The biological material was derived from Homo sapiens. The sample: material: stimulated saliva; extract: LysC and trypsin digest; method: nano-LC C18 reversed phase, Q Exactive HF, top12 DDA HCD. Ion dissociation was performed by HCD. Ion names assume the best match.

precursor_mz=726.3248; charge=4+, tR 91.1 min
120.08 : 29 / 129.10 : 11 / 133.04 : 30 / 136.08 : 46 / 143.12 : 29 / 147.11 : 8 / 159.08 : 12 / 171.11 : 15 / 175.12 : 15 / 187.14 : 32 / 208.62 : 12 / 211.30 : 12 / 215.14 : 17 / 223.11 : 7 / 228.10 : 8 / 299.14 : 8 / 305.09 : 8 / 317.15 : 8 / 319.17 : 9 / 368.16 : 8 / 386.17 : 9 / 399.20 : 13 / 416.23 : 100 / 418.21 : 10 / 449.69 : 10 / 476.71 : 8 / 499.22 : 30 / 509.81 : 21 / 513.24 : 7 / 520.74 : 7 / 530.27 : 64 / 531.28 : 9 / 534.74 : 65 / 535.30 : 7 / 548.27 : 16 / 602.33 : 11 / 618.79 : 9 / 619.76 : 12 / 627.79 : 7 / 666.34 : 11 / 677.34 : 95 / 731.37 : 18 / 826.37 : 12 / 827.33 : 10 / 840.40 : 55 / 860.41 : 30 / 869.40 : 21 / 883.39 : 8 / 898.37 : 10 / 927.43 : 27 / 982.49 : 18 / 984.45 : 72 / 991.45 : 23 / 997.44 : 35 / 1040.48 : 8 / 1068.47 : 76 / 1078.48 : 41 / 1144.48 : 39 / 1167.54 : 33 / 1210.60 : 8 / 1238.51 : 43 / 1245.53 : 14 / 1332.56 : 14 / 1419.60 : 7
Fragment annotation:
ion	m/z
y1 +R	175.12
y3 +GS	319.17
y4 +P	416.23
y4^2+	208.62
y5 +N	530.27
y6 +F	677.34
y7 +Y	840.40
y8 +S	927.43
y9 +G	984.45
y10 +C(cam)	1144.48
y11 +T	1245.53
y12 +S	1332.56
y13 +S	1419.60
b2 +AV	171.11
b5 +INH	535.30
b6 +M	666.34
b7 +C(cam)	826.37
b8 +G	883.39
b9 +N	997.44
b9^2+	499.22
b10 +A	1068.47
b10^2+	534.74
b11 +V	1167.54
b12^2+ +S	627.79
y4-NH3	399.20
y5-NH3	513.24
b12-H2O^2+	618.79
a2	143.12
a10	1040.48
internal SA	159.08
internal C(cam)GS	305.09
internal SAGT	317.15
F immonium	120.08
C(cam) immonium	133.04
Y immonium	136.08
Best match: AVINHMC(cam)GNAVSAGTSSTC(cam)GSYFNPGSR (0.99)
Mods: carbamidomethylation on C7 and carbamidomethylation on C19; Molecular formula: C118H184N38O42S3; Matched intensity: 70%; Neutral mass: 2901.270 Da